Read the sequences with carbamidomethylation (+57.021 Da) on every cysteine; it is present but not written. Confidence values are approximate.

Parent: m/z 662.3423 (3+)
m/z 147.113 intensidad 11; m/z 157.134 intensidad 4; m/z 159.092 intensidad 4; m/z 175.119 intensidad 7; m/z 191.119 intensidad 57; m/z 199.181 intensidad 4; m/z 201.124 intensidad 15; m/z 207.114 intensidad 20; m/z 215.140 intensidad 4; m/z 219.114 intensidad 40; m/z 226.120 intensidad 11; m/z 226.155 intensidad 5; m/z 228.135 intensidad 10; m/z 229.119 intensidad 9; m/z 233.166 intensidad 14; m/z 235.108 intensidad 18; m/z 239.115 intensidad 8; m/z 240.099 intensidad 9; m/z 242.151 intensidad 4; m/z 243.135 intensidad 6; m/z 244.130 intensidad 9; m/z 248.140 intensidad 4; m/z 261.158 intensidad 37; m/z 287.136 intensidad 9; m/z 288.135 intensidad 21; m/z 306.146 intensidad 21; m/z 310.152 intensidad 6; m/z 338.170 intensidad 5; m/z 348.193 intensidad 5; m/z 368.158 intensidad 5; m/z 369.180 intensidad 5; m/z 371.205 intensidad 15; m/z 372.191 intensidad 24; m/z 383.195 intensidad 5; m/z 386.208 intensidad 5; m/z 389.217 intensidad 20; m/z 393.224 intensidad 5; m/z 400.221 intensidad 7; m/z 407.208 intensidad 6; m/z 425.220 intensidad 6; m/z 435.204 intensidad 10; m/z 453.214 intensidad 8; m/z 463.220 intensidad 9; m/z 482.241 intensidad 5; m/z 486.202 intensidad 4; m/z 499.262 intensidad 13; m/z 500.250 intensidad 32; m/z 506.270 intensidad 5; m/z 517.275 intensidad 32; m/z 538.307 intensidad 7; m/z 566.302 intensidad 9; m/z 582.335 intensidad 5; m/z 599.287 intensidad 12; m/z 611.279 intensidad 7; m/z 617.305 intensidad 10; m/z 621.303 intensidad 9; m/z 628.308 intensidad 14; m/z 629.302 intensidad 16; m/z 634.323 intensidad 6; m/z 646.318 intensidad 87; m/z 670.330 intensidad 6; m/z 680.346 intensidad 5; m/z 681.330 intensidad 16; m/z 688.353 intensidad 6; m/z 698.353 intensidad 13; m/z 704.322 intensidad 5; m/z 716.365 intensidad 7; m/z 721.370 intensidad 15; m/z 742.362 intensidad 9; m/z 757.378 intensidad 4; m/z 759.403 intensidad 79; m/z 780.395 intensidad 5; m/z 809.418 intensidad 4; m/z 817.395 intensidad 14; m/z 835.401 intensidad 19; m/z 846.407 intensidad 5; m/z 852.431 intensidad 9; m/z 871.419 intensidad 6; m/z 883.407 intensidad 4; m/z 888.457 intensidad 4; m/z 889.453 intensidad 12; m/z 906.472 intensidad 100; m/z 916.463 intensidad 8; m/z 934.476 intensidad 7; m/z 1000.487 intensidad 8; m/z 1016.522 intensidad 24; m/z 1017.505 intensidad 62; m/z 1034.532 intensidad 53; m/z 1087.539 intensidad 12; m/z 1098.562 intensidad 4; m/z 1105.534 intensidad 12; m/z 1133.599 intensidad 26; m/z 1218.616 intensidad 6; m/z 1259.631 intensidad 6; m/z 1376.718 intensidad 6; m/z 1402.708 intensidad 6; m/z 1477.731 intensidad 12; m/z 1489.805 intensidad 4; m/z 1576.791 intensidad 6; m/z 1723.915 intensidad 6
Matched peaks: 147.11: y1, 261.16: y2, 389.22: y3, 517.28: y4, 646.32: y5, 759.40: y6, 906.47: y7, 1034.53: y8, 1133.60: y9, 219.11: b2, 306.15: b3, 453.21: b4, 566.30: b5, 681.33: b6, 852.43: b7, 244.13: y2-NH3, 371.21: y3-H2O, 372.19: y3-NH3, 499.26: y4-H2O, 500.25: y4-NH3, 628.31: y5-H2O, 888.46: y7-H2O, 889.45: y7-NH3, 1016.52: y8-H2O, 1017.51: y8-NH3, 1402.71: y11-NH3, 288.14: b3-H2O, 435.20: b4-H2O, 835.40: b7-NH3, 934.48: b8-NH3, 191.12: a2, 425.22: a4, 538.31: a5, 201.12: internal-ID-CO, 207.11: internal-SF-CO, 215.14: internal-LE-CO, 228.14: internal-VQ, 229.12: internal-ID, 235.11: internal-SF, 243.14: internal-LE, 287.14: internal-DK[+43.0058], 348.19: internal-SFI, 386.21: internal-DK[+43.0058]V, 400.22: internal-IDK[+43.0058], 463.22: internal-SFID
Candidate: FASFIDK[+43.0058]VQFLEQQNK
Confidence: 0.90
Elemental formula: C91H137N23O27; Calculated mass: 1984.0054 Da; Precursor mass error: -0.2 ppm; Matched intensity: 72%; Backbone bonds with an ion: 14 of 15; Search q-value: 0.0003; Order not fixed by the main ion series: F1-A2

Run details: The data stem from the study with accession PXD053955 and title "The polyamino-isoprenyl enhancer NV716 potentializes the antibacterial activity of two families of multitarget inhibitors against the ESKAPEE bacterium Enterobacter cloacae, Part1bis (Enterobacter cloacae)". Biological source: Enterobacter cloacae. Sample conditions: strain: ATCC 23355; material: cell lysate; extract: streptavidin enrichment of click-labelled proteins. Peptides were generated by digestion with trypsin. The experiment used Q Exactive Plus as its mass spectrometer. Charge deconvolution was applied to those fragments whose charge was readable.